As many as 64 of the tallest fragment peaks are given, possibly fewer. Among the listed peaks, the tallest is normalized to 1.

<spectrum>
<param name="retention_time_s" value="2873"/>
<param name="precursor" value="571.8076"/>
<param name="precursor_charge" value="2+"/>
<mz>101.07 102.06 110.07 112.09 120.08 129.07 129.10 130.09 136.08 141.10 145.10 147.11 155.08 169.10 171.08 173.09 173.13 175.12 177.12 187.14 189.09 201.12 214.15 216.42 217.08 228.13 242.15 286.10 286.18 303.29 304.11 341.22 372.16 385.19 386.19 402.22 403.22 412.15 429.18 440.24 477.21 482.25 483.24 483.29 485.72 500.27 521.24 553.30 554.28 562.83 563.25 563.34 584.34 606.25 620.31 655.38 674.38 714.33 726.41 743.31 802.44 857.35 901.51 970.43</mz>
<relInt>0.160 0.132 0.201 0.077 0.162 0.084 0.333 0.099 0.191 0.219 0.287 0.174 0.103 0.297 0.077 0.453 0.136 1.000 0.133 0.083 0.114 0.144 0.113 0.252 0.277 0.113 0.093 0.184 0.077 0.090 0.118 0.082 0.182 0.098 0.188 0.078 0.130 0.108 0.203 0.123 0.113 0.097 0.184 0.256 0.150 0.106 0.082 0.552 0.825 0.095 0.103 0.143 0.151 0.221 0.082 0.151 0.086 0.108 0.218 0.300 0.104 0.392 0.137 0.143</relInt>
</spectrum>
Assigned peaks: 147.11 is y1 +K; 483.29 is y5; 584.34 is y6 +T; 655.38 is y7 +A; 726.41 is y8 +A; 217.08 is b2 +TD; 304.11 is b3 +S; 129.10 is y1-H2O; 130.09 is y1-NH3; 201.12 is y2-NH3; 286.10 is b3-H2O; 189.09 is a2
Match: TDSLAATPPAAK
Confidence: 99%
Other possibilities: nothing close
Mods: none
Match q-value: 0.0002
From protein: Insulin receptor substrate 2 (IRS2, Q9Y4H2)
Residues: 344-355
Protein's organism: Homo sapiens
Precursor neutral mass: 1141.601 Da

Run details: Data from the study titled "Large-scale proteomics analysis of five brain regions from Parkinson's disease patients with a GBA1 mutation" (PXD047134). Source species: Homo sapiens. Sample details: material: brain tissue; clinical group: idiopathic Parkinson's disease. Proteins were cut into peptides with trypsin. These are HCD spectra acquired on Q Exactive HF.